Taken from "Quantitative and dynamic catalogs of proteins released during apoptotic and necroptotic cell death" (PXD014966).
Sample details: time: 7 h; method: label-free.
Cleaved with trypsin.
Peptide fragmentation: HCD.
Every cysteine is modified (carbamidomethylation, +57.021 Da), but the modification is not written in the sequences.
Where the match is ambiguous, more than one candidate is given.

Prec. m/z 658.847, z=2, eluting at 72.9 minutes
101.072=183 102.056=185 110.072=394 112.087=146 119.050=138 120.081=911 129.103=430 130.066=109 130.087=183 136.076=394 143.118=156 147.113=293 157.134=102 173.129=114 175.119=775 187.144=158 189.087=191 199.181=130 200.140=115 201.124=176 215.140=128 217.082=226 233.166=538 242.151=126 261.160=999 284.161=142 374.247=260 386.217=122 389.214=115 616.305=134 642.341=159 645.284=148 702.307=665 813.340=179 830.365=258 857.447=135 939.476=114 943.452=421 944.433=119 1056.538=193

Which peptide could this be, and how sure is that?
1. LFILQGPEEDR (prob. 0.99)

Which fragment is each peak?
b2: 261.16
imm. F: 120.08
y1: 175.12
y6: 702.31
a2: 233.17
y8: 943.45
b3: 374.25
y7: 830.37
y9: 1056.54
imm. E: 102.06
imm. Q: 101.07
y7-NH3: 813.34
y5: 645.28
imm. R-NH3: 112.09
internal LQ: 242.15

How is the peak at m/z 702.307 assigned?
At m/z 702.307 the ion is y6, which denotes the last 6 residues (GPEEDR), charge 1+.

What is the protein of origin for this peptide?
Kanadaptin (SLC4A1AP, Q9BWU0), residues 217 to 227.